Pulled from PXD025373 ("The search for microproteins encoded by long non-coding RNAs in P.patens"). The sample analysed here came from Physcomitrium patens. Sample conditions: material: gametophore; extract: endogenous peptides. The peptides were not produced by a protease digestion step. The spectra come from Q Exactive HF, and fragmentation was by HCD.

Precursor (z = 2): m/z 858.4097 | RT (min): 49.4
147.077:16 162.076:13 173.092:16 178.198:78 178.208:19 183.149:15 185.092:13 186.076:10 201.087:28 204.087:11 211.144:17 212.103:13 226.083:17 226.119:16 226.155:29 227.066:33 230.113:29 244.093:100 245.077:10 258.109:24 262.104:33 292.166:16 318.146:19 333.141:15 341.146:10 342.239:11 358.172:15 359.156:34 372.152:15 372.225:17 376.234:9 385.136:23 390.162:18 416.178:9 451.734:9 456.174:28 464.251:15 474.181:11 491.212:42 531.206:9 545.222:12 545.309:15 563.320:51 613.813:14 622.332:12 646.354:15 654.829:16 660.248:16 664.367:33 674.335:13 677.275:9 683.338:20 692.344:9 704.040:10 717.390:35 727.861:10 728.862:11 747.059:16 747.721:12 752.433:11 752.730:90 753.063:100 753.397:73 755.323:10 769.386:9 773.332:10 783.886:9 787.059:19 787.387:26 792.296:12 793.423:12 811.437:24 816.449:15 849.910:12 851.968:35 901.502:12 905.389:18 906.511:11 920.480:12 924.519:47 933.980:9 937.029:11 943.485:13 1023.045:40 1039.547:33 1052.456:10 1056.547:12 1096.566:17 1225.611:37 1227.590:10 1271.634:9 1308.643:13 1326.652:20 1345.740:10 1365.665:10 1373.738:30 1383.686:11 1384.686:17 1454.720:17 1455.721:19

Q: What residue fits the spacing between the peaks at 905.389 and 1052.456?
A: A difference of 147.067 is observed; it matches phenylalanine (F), residue mass 147.068.

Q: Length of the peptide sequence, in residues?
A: 16 residues in total.

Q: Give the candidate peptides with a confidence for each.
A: ATYKVTFLDGETGAEN (0.99)

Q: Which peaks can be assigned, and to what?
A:
mz,ion
173.092,b2
212.103,internal TGA-H2O
230.113,internal TGA
244.093,y2-H2O
245.077,y2-NH3
258.109,internal GAE
262.104,y2
318.146,b3-H2O
333.141,y3
359.156,internal ETGA
372.152,y4-H2O
390.162,y4
464.251,b4
474.181,y5-NH3
491.212,y5
545.309,b5-H2O
563.320,b5
646.354,b6-H2O
654.829,b12-H2O++
660.248,y7-NH3
664.367,b6
677.275,y7
683.338,b13-H2O++
692.344,b13++
727.861,b14++
792.296,y8
793.423,b7-H2O
811.437,b7
905.389,y9
906.511,b8-H2O
924.519,b8
1039.547,b9
1052.456,y10
1096.566,b10
1225.611,b11
1308.643,b12-H2O
1326.652,b12
1365.665,b13-H2O
1383.686,b13
1384.686,b13 13C
1454.720,b14
1455.721,b14 13C

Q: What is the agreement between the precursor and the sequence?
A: The calculated m/z equals 858.4098; accordingly, the error equals -0.1 ppm.

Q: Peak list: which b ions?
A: b2, b4, b5, b6, b7, b8, b9, b10, b11, b12, b13 and b14.